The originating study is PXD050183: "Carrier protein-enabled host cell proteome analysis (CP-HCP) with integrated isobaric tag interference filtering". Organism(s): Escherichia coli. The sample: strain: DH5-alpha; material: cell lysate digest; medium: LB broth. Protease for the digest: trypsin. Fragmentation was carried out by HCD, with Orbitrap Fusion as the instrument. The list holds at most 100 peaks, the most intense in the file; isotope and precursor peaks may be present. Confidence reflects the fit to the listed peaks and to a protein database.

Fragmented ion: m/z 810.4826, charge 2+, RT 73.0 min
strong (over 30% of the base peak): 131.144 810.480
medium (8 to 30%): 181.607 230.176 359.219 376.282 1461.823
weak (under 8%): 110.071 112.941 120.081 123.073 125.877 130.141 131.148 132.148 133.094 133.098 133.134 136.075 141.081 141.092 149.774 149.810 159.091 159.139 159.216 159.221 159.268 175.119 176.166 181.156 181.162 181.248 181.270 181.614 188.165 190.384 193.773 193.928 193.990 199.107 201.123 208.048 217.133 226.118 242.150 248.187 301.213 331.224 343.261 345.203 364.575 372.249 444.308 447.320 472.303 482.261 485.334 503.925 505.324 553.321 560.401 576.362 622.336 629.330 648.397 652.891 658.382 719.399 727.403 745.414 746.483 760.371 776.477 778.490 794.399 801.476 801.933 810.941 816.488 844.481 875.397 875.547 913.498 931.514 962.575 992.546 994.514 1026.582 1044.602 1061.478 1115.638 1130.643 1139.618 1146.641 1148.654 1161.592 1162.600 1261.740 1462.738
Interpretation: (+229.16)-EIWSVSLAEK(+229.16), near certain
Error: +10.5 ppm | Share of listed intensity explained: 57% | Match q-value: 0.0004 | Observed mass: 1618.951 Da | Residues the ladder does not order: none
Matched peaks:
mz,ion
130.14,tag reporter
131.14,tag reporter
131.15,tag reporter
132.15,tag reporter+i
159.09,immonium W
331.22,a1
359.22,b1
376.28,y1
444.31,a2
472.30,b2
505.32,y2
576.36,y3
658.38,b3
727.40,b4-H2O
745.41,b4
776.48,y5
801.48,precursor-H2O²⁺
810.48,precursor²⁺
816.49,a5
844.48,b5
875.55,y6
913.50,b6-H2O
931.51,b6
962.58,y7
1026.58,b7-H2O
1044.60,b7
1115.64,b8
1130.64,y8-H2O
1148.65,y8
1261.74,y9